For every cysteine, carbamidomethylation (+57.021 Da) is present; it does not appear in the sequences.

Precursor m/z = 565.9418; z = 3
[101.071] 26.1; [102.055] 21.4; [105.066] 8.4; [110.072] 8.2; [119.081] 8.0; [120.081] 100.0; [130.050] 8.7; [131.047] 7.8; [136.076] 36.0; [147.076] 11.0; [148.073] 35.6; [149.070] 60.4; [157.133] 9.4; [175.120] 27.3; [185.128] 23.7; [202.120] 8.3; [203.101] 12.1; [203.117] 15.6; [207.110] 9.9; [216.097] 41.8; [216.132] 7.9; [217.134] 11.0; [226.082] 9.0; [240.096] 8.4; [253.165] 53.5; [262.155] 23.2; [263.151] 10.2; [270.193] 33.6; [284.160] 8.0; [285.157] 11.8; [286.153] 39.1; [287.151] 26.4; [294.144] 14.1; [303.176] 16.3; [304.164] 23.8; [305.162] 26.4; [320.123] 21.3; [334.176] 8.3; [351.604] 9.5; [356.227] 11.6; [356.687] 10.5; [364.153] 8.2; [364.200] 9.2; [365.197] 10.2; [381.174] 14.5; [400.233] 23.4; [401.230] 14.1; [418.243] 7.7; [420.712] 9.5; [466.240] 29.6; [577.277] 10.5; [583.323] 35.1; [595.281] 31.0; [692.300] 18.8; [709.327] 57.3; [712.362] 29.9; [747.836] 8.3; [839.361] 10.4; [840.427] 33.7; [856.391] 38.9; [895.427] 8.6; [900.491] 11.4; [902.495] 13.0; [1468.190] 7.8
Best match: IRPSEEQFNEYQR
Match confidence: very strong, 99%
Formula: C73H110N22O25
Calculated monoisotopic mass: 1694.8012 Da
Share of listed intensity explained: 51%
Backbone bonds with an ion: 9 of 12
Source protein: EndoU domain-containing protein (LOC112291561, A0A2K1JI12)
Species: Physcomitrium patens
Cleavage: one end was not made by the enzyme
Order not shown by the fragments: I1-R2, P3-E5
Explained peaks: Imm-F 120.081, y5+ 709.327, b2-NH3+ 253.165, y2-NH3+ 286.153, y6+ 856.391, Imm-Y 136.076, b5+ 583.323, b7+ 840.427, b2+ 270.193, y4+ 595.281, b6+ 712.362, y3+ 466.240, y1+ 175.120, Imm-Q 101.071, Imm-E 102.055, y5-NH3+ 692.300, y2+ 303.176, y4-H2O+ 577.277, b6++ 356.687, y6-NH3+ 839.361, b7++ 420.712

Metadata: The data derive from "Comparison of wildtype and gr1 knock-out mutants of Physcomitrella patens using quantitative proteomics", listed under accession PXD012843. Material from Physcomitrium patens was analysed. Conditions of this sample: material: protonema; treatment: high light; time: 1 h; mixed genotypes: wild type background (plastid roGFP2 sensor line) and gr1 knockout. The proteins were cleaved with trypsin. Acquired on Q Exactive with HCD.